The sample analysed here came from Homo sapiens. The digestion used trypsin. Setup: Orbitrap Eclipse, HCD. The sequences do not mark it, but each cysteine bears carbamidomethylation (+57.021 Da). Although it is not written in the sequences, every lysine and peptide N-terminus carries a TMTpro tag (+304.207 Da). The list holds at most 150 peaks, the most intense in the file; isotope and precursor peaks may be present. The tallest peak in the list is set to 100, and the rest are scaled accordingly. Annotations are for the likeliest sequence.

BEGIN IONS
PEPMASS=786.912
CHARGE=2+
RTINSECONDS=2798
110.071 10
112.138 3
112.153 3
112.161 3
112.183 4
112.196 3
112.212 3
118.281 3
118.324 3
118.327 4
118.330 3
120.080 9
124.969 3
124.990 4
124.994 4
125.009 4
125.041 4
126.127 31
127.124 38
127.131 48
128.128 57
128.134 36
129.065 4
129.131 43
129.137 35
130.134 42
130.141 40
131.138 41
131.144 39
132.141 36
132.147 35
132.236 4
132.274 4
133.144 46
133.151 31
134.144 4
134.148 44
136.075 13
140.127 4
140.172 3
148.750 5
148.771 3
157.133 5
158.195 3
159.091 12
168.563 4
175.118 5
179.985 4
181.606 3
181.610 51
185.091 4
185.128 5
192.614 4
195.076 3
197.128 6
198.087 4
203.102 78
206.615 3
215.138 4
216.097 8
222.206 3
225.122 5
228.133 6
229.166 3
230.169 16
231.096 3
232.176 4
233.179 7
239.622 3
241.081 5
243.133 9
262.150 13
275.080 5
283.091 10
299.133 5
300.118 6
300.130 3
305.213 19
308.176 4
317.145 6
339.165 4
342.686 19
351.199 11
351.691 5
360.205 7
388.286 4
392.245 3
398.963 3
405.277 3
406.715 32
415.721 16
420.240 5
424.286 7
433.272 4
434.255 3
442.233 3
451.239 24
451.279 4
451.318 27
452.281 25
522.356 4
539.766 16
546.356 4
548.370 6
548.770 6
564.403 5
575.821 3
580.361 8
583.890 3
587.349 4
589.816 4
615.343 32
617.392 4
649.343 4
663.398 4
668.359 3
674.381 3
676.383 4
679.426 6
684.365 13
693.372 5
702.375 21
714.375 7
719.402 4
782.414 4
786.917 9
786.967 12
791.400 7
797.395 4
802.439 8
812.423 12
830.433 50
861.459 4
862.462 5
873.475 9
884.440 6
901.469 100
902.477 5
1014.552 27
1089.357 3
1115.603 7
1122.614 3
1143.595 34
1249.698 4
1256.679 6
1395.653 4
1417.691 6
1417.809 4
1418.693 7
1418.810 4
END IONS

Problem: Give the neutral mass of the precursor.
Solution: M = (m/z − 1.00728) × 2 = 1571.809 Da.

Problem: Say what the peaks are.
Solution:
mz,ion
203.102,y2
317.145,y3
452.281,b1
615.343,b2
702.375,b3
830.433,b4
901.469,b5
1014.552,b6
1143.595,b7
1256.679,b8
185.091,y2-H2O
299.133,y3-H2O
300.118,y3-NH3
684.365,b3-H2O
812.423,b4-H2O
884.440,b5-NH3
424.286,a1
587.349,a2
674.381,a3
802.439,a4
873.475,a5
1115.603,a7
786.917,prec++
157.133,internal-AI-CO
185.128,internal-AI
198.087,internal-SQ-H2O
215.138,internal-IE-CO
216.097,internal-SQ
225.122,internal-IE-H2O
228.133,internal-LN
243.133,internal-IE
120.080,imm. F
136.075,imm. Y
305.213,cleaved tag
126.127,reporter ion
127.124,reporter ion
127.131,reporter ion
128.128,reporter ion
128.134,reporter ion
129.131,reporter ion
129.137,reporter ion
130.134,reporter ion
130.141,reporter ion
131.138,reporter ion
131.144,reporter ion
132.141,reporter ion
132.147,reporter ion
133.144,reporter ion
133.151,reporter ion
134.144,reporter ion
134.148,reporter ion
902.477,b5 isotope

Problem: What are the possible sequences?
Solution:
#1 FYSQAIELNPS (0.99)